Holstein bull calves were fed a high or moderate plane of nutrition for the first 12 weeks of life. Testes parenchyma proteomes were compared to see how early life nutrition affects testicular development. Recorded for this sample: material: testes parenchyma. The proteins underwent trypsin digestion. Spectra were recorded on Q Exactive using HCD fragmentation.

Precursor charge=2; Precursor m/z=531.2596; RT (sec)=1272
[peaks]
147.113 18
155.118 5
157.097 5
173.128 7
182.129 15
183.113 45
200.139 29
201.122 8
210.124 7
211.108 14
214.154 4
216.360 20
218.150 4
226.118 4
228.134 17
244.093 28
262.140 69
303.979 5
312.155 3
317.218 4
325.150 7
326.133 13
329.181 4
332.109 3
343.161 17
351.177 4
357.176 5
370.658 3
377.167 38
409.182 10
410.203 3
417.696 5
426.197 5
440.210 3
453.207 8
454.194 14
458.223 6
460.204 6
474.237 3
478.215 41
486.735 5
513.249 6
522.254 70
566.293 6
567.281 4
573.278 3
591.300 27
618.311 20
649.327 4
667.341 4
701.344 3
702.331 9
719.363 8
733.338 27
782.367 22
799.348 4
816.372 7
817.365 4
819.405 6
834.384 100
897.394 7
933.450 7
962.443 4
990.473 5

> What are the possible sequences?
AGVTDGDEVAK
Posterior probability: 99%
Could also be: none

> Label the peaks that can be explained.
y1 147.113; y2 218.150; y3 317.218; y6 618.311; y7 733.338; y8 834.384; y8++ 417.696; y9 933.450; y10 990.473; b3 228.134; b4 329.181; y2-NH3 201.122; y8-H2O 816.372; y8-NH3 817.365; y8-NH3++ 409.182; y9-H2O++ 458.223; y10-H2O++ 486.735; b3-H2O 210.124; b5-H2O 426.197; b10-H2O 897.394; a3 200.139; p-H2O++ 522.254; int GV 157.097

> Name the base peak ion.
At m/z 834.384: y8, corresponding to the last 8 residues (TDGDEVAK), charge 1+.

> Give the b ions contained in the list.
b3 and b4.